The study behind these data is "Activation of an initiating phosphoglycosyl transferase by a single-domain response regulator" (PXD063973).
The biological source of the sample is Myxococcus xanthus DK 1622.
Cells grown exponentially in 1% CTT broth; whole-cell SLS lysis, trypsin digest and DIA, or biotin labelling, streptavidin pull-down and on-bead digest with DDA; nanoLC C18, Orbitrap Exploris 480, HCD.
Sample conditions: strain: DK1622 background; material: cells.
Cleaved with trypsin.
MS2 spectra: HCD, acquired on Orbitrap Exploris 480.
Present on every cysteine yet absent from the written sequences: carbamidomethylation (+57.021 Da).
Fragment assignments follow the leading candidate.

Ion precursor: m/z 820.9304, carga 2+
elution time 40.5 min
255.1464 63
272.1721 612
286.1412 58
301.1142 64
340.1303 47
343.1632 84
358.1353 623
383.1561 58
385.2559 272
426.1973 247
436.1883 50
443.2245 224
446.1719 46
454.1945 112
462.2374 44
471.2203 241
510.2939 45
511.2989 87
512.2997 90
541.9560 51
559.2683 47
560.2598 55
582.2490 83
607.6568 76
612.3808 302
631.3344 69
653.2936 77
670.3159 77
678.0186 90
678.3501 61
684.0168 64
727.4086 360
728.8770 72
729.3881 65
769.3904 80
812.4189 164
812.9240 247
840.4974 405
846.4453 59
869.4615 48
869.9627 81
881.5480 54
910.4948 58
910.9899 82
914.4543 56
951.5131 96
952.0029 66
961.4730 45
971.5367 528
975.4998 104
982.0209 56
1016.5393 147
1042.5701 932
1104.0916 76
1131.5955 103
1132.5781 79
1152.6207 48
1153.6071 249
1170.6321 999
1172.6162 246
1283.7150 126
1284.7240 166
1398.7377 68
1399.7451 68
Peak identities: y2-NH3 = 255.1464, y2 = 272.1721, internal AND = 301.1142, b4-H2O = 340.1303, internal NDI = 343.1632, b4 = 358.1353, y3 = 385.2559, a5 = 443.2245, b5-NH3 = 454.1945, b5 = 471.2203, b6-NH3 = 582.2490, y5 = 612.3808, b7-NH3 = 653.2936, b7 = 670.3159, y6 = 727.4086, precursor-NH3 2+ = 812.4189, precursor-NH3 2+ iso1 = 812.9240, y7 = 840.4974, y8 = 971.5367, y9 = 1042.5701, y10-H2O = 1152.6207, y10-NH3 = 1153.6071, y10 = 1170.6321, y11 = 1283.7150, y11 iso1 = 1284.7240, y12 = 1398.7377, y12 iso1 = 1399.7451
Peptide call: GANDIQAMIDNILPR (fairly high)
Modified residues: none | Theoretical neutral mass: 1639.8352 Da | Explained intensity: 71% | Taxon: Myxococcus xanthus | Precursor neutral mass: 1639.846 Da